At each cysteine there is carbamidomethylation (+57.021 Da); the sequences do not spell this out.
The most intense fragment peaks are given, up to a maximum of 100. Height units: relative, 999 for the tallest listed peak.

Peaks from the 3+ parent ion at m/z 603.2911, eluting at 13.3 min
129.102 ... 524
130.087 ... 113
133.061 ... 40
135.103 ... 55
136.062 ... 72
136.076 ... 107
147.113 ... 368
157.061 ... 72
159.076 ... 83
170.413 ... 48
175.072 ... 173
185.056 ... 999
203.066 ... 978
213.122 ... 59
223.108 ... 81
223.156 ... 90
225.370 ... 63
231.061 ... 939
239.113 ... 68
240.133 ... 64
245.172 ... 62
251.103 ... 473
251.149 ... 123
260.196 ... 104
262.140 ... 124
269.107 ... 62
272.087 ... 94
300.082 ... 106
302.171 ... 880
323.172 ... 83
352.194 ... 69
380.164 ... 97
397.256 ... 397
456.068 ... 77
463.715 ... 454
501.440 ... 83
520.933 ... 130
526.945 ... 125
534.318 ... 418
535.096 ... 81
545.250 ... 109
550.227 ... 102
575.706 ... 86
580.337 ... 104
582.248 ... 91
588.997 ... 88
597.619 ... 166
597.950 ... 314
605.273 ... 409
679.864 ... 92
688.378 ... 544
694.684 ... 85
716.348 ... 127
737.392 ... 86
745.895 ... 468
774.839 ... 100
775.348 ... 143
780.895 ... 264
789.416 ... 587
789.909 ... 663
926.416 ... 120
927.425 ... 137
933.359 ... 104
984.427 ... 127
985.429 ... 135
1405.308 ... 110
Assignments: 203.066 a2, 231.061 b2, 789.416 y13++, 688.378 y11++, 129.102 y1-H2O, 745.895 y12++, 534.318 y4, 397.256 y3, 147.113 y1, 597.950 precursor-NH3+++ isotope, 780.895 y13-NH3++, 597.619 precursor-NH3+++, 130.087 y1-NH3, 300.082 b3-H2O, 260.196 y2, 580.337 y9++, 774.839 b13++, 679.864 y11-NH3++
Interpretation: DDSDSEKQQQIHHIK
Confidence in the match: 0.99
Modified residues: none; Monoisotopic mass: 1806.8497 Da; Bond coverage: 8 of 14; Species: Homo sapiens; Observed mass: 1806.851 Da; Order taken from the database: S5-E6, K7-I11

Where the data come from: The origin of the sample is Homo sapiens. Recorded for this sample: material: peripheral blood mononuclear cell nuclear extract; treatment: none (nuclear proteome); extract: nuclear extract, FASP digest; method: label-free, SAX fractionation; fraction: SAX pH 8. The protein sample was treated with trypsin for digestion. Fragmentation type: HCD.